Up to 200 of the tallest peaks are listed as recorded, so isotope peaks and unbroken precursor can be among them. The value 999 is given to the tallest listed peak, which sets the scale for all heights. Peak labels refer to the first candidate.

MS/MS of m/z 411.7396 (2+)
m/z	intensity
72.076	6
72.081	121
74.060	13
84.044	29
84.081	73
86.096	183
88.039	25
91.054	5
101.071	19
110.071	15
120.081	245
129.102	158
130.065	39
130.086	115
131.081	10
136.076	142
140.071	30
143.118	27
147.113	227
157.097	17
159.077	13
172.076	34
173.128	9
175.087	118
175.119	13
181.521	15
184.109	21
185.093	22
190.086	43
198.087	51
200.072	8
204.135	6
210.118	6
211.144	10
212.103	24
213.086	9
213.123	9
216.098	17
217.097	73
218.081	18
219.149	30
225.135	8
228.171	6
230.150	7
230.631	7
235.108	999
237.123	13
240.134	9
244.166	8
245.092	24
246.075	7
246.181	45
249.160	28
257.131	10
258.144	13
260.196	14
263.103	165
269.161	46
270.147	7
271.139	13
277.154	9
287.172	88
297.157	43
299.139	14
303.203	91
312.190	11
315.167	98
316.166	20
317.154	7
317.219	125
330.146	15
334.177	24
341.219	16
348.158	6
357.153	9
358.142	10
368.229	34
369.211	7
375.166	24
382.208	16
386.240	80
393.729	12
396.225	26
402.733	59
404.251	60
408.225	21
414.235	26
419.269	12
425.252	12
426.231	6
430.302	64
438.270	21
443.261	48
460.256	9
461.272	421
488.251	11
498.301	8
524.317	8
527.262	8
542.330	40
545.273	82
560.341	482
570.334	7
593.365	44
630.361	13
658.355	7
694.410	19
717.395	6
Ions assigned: immonium T = 74.060, immonium Q-NH3 = 84.044, immonium K-NH3 = 84.081, immonium L/I = 86.096, a1 = 101.071, y1-H2O = 129.102, y1-NH3 = 130.086, immonium Y = 136.076, y1 = 147.113, b2-H2O = 212.103, b2-NH3 = 213.086, y2 = 260.196, y3 = 317.219, internal-YIG = 334.177, b3-H2O = 375.166, p-H2O(2+) = 402.733, y4 = 430.302, b4-H2O = 488.251, b5-H2O = 545.273, y5 = 593.365, b6-H2O = 658.355, y6 = 694.410
ID: QTYIGIK
How sure: high
Mods: none | Chemical formula: C38H63N9O11 | Mass error: -0.1 ppm | Intensity explained: 25% | Bond coverage: 6 of 6 | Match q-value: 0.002 | From protein: Activating signal cointegrator 1 complex subunit 3 family 1 ASCC3L1, putative (TGME49_223390, S8G5E6) | Protein positions: 741-747 | Neutral mass: 821.465 Da | Order not shown by the fragments: none
Apparently also in the isolation window: DFVGTGVK, charge 2, m/z 411.72; its peaks: y2 = 246.181, b2 = 263.103, y3 = 303.203, y4 = 404.251, y5 = 461.272, y6 = 560.341

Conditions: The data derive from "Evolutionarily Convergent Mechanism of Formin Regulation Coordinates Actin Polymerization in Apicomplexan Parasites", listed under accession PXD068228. The material is from Toxoplasma gondii ME49. The study asks how formin 1 (FRM1) in Toxoplasma gondii is positioned at the parasite apex and regulated during the switch from intracellular replication to motility. Proteins bound to beads, likely co-purifying with FRM1, were identified by mass spectrometry; this revealed a complex with a protein methyltransferase. Sample details: strain: ME49; extract: in-gel tryptic digest. Cleavage enzyme: trypsin. The mass spectrometer used for acquisition was Orbitrap Eclipse.